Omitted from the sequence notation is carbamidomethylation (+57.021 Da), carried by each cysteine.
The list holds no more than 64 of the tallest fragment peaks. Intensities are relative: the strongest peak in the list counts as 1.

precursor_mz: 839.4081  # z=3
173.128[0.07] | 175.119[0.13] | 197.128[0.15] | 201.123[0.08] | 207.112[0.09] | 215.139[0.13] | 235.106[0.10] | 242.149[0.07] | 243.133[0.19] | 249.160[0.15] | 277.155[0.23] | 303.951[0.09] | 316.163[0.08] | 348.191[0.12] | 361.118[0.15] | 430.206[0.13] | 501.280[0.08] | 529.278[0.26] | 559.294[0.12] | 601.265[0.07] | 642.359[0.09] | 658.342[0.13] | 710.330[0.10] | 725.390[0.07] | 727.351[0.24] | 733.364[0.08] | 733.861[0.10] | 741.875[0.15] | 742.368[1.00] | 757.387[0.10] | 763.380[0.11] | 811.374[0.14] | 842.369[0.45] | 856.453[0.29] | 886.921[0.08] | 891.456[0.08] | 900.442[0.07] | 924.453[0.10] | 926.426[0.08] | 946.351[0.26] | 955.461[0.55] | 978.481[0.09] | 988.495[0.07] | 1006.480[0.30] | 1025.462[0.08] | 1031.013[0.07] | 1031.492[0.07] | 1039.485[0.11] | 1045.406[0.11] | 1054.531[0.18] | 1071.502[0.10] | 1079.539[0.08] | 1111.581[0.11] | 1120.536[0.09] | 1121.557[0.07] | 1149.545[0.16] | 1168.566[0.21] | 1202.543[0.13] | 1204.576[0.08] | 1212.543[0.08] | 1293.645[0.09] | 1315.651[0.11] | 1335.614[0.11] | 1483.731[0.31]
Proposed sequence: no reliable match

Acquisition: The sample was obtained from Mus musculus. Enzyme used for proteolysis: trypsin. Fragmentation was carried out by HCD, with Q Exactive HF as the instrument.